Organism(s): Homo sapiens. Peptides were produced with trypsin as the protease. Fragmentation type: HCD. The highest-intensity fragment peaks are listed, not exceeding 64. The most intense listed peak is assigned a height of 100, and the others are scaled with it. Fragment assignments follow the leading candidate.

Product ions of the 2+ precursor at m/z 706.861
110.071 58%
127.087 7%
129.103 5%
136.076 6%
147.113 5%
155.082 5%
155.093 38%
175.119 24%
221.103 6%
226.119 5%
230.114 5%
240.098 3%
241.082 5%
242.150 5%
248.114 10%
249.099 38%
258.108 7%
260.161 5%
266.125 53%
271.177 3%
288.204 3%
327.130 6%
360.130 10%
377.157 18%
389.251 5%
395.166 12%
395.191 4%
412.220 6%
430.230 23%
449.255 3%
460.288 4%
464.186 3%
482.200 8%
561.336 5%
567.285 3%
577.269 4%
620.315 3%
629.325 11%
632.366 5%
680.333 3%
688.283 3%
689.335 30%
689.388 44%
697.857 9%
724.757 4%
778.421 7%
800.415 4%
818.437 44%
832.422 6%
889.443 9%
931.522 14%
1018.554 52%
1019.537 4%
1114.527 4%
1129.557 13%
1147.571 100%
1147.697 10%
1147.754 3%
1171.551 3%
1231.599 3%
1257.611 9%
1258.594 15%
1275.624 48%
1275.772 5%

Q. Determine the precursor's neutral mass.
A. Multiplying (m/z − 1.00728) by 2 gives a neutral mass of 1411.707 Da.

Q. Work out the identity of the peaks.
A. 175.119 = y1, 288.204 = y2, 389.251 = y3, 460.288 = y4, 561.336 = y5, 689.388 = y7, 818.437 = y8, 931.522 = y9, 1018.554 = y10, 266.125 = b2, 395.166 = b3, 482.200 = b4, 271.177 = y2-NH3, 629.325 = y12-H2O²⁺, 248.114 = b2-H2O, 249.099 = b2-NH3, 377.157 = b3-H2O, 464.186 = b4-H2O, 577.269 = b5-H2O, 697.857 = parent-H2O²⁺, 230.114 = internal-GAT, 240.098 = internal-QE-H2O, 258.108 = internal-QE, 110.071 = imm. H

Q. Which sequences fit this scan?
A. HQESIEGATATLR
Conf.: secure, 99%

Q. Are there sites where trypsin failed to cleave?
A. None were missed.

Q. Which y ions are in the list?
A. y1, y2, y3, y4, y5, y7, y8, y9 and y10.

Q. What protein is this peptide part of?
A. Obscurin (OBSCN, Q5VST9), residues 3370 to 3382.

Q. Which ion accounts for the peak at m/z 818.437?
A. m/z 818.437 = y8; the last 8 residues (EGATATLR), charge 1+.